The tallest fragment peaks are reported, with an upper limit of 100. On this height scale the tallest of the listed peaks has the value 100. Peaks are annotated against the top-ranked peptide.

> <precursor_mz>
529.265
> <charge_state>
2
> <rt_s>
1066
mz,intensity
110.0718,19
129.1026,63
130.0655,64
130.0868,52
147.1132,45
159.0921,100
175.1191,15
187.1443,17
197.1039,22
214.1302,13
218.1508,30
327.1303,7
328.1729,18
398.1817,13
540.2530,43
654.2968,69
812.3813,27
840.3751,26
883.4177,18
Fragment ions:
147.1132,y1+
218.1508,y2+
214.1302,b1+
328.1729,b2+
540.2530,b4+
654.2968,b5+
840.3751,b6+
129.1026,y1-H2O+
130.0868,y1-NH3+
812.3813,a6+
327.1303,internal NPD
159.0921,imm(W)
Leading candidate: (+57.02)-RNPDNWAK (confidence 0.90)
Mods: carbamidomethylation on the N-terminus
Molecular formula: C45H68N16O14
Share of listed intensity explained: 75%
From protein: Transferrin (O97973)
Location: 1-8
Protein's organism: Equus caballus

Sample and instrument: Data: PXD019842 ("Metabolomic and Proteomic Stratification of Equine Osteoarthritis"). The biological material was derived from Equus caballus. Conditions of this sample: material: synovial fluid; extract: native (no depletion). The digestion used trypsin. The instrument used was Q Exactive.